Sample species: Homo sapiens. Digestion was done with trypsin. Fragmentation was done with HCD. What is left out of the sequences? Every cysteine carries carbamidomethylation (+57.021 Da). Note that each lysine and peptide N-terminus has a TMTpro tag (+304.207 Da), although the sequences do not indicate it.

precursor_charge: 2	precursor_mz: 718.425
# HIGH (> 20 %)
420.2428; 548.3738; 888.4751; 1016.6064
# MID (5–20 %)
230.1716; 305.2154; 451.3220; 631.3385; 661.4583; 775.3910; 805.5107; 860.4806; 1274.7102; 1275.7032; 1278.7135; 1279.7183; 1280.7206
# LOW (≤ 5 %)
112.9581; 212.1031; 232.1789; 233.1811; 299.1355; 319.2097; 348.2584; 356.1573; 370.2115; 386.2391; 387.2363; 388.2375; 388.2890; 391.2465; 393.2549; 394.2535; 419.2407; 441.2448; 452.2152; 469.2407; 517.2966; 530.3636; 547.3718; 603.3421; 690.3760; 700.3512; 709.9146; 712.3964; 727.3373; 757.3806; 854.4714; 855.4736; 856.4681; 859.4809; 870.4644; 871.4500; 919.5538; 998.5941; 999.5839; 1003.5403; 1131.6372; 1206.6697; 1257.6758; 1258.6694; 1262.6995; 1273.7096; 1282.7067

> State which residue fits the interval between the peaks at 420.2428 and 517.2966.
Gap 97.0538: proline (P), residue mass 97.0528.

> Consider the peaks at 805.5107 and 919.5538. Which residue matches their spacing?
Gap 114.0431: asparagine (N), residue mass 114.0429.

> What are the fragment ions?
451.32 y1+ | 548.37 y2+ | 661.46 y3+ | 805.51 y5+ | 919.55 y6+ | 1016.61 y7+ | 420.24 b1+ | 517.30 b2+ | 631.34 b3+ | 775.39 b5+ | 888.48 b6+ | 530.36 y2-H2O+ | 394.25 y5-H2O++ | 998.59 y7-H2O+ | 999.58 y7-NH3+ | 757.38 b5-H2O+ | 870.46 b6-H2O+ | 871.45 b6-NH3+ | 603.34 a3+ | 860.48 a6+ | 709.91 precursor-NH3++ | 212.10 PN internal | 299.14 PNS internal | 356.16 PNSG internal | 469.24 PNSGL internal | 305.22 whole tag

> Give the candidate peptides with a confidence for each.
DPNSGLPK
Match confidence: near certain

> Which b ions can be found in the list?
b1, b2, b3, b5 and b6.

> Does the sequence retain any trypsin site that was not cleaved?
No missed sites.